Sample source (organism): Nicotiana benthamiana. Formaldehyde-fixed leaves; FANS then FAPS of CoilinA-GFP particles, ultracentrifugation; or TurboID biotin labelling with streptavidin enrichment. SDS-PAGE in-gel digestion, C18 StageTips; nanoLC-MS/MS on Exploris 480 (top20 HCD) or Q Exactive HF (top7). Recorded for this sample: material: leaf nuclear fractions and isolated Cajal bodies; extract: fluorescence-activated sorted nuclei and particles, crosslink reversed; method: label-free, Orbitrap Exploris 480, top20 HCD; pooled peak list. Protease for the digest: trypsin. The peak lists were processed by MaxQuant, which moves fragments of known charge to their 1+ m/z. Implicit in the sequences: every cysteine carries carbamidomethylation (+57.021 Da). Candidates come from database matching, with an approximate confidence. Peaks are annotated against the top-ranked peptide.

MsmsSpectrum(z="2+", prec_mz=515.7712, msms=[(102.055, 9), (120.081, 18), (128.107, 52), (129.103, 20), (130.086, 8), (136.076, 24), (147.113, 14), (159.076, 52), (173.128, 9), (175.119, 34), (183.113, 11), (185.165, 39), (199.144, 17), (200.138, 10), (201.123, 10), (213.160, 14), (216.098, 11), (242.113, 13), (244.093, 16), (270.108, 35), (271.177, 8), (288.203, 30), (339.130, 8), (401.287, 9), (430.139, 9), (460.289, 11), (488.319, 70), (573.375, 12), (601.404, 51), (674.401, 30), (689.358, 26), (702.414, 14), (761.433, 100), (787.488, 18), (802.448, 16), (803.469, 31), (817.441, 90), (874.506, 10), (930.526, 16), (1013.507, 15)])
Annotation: 175.119: y1; 288.203: y2; 401.287: y3; 488.319: y4; 601.404: y5; 761.433: y6; 270.108: b2; 430.139: b3; 271.177: y2-NH3; 242.113: a2
Ranked matches:
1. (+26.02)-DQCISILR (confidence 0.90)
Calculated mass: 1029.5277 Da | Explained intensity: 36% | Backbone bonds with an ion: 6 of 7 | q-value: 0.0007 | Precursor neutral mass: 1029.528 Da